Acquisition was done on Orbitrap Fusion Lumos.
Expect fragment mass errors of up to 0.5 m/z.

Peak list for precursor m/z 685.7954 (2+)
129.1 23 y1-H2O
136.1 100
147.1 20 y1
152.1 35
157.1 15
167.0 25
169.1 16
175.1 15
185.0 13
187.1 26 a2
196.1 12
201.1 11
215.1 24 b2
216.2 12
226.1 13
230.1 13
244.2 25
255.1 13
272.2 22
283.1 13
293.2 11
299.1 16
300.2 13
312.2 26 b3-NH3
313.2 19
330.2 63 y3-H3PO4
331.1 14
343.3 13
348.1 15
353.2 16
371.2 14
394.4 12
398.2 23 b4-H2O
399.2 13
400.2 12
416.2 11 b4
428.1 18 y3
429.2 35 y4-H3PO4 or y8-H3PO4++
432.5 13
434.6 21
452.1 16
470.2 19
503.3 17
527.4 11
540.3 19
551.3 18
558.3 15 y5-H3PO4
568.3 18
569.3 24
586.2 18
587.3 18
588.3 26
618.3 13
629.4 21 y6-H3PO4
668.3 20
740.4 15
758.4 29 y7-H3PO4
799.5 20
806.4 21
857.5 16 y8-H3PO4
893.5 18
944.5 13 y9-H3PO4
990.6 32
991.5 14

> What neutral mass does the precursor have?
By the relation M = (m/z − 1.00728) × 2, M is 1369.576 Da.

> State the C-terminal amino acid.
Lysine, symbol K.

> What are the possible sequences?
1) VDNSVEAEVNS(ph)K | 0.99

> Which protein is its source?
G-protein coupled receptor-associated sorting protein 1 (Gprasp1, Q5U4C1), residues 616 to 627.

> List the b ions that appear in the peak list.
b2 and b4.